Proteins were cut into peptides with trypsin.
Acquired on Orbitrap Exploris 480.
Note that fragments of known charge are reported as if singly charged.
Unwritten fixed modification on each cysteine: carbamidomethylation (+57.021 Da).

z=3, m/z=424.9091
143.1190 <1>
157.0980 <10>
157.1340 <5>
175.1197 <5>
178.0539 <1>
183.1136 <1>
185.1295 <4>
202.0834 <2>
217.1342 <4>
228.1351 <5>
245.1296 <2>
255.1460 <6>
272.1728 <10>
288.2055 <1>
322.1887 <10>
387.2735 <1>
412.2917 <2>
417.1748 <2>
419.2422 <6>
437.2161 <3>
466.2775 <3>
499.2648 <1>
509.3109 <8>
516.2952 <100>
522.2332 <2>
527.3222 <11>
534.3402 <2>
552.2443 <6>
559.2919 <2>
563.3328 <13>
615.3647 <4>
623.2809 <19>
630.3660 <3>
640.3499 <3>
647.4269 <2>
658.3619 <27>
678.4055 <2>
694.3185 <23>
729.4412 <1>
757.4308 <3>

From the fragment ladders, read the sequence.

The precursor, m/z 424.9091 with charge state 3+, has neutral mass 1271.705 Da.

We read the y series from the C-terminus, starting from water plus a proton (19.018):
y1 175.1197: +156.1019 = R
y2 272.1728: +97.0531 = P
y3 419.2422: +147.0694 = F
y4 516.2952: +97.0530 = P
y5 615.3647: +99.0695 = V
Delta (MH+ - last y): 657.35 = residues left unassigned

b series, reading in from the N-terminus, initial value a proton (1.007):
b ion 412.2917: +411.2844 = residues left unassigned
b ion 527.3222: +115.0305 = tentatively D
b ion 658.3619: +131.0397 = M
b ion 757.4308: +99.0689 = V

Together the steps give [411.2844][115.0305]MVPFPR, with each open stretch written as its mass.

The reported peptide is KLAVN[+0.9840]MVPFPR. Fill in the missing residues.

KLAV accounts for the 411.2844 gap (calc. 411.285).
N[+0.9840] accounts for the 115.0305 gap (calc. 115.027).
Peptide mass: 1271.706 Da (calculated).

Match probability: 99%
Explained peaks: y4 (516.2952), b6 (658.3619), b5 (527.3222), y2 (272.1728), b5-H2O (509.3109), y2-NH3 (255.1460), y3 (419.2422), y1 (175.1197), LA-CO internal (157.1340), LA internal (185.1295), PF-CO internal (217.1342), y5 (615.3647), b7 (757.4308), b6-H2O (640.3499), a6 (630.3660), PF internal (245.1296), b4 (412.2917), a7 (729.4412), y4-NH3 (499.2648)